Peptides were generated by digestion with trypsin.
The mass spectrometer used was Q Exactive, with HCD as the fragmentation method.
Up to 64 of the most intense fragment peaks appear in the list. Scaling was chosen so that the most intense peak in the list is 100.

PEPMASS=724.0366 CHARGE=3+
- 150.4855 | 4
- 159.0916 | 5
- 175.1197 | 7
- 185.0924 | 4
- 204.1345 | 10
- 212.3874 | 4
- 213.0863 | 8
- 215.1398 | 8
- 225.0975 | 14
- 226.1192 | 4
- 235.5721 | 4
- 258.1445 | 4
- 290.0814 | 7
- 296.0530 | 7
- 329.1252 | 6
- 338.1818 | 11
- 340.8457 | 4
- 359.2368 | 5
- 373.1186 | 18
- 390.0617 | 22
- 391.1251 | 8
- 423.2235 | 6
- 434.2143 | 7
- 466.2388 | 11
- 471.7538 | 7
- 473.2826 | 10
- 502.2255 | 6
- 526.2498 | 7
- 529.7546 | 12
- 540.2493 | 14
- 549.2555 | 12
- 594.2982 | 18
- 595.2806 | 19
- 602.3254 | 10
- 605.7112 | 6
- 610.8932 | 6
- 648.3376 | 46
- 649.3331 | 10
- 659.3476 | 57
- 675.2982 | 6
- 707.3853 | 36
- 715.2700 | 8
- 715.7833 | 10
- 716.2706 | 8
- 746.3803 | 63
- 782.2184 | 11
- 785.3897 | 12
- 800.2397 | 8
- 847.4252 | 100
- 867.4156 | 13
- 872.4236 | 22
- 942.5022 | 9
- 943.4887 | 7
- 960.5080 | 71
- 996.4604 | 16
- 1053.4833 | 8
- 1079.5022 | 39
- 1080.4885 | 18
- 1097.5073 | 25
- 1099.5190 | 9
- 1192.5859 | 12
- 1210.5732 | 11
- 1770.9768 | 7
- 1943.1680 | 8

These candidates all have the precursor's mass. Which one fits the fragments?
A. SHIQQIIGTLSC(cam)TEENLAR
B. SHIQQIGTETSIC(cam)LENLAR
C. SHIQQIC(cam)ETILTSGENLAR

C, namely SHIQQIC(cam)ETILTSGENLAR. In terms of matched b and y ions, the counts are 11 for A, 10 for B and 19 for C.

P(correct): 99%
Labelled peaks: 175.1197 (y1) | 359.2368 (y3) | 473.2826 (y4) | 602.3254 (y5) | 659.3476 (y6) | 746.3803 (y7) | 847.4252 (y8) | 960.5080 (y9) | 225.0975 (b2) | 338.1818 (b3) | 466.2388 (b4) | 594.2982 (b5) | 707.3853 (b6) | 867.4156 (b7) | 434.2143 (b7^2+) | 996.4604 (b8) | 1097.5073 (b9) | 549.2555 (b9^2+) | 1210.5732 (b10) | 942.5022 (y9-18) | 943.4887 (y9-17) | 471.7538 (y9-18^2+) | 1079.5022 (b9-18) | 1080.4885 (b9-17) | 540.2493 (b9-18^2+) | 1192.5859 (b10-18) | 215.1398 (int TI) | 290.0814 (int C(cam)E) | 373.1186 (int C(cam)ET-18) | 391.1251 (int C(cam)ET)